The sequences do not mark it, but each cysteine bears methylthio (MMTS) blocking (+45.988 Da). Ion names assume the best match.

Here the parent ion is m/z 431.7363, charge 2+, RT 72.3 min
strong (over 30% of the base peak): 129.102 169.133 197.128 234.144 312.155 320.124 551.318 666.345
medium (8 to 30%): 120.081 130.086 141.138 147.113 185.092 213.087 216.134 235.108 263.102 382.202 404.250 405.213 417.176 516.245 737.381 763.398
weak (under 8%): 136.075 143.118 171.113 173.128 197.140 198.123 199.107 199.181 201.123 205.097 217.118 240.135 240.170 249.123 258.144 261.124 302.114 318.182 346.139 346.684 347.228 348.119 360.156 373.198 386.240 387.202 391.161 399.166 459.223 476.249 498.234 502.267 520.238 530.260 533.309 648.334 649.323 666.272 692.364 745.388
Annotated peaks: -
Possible identities: not identified

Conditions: The sample originates from Marchantia polymorpha. Enzyme: trypsin. Spectra from Orbitrap Exploris 480, fragmentation method HCD.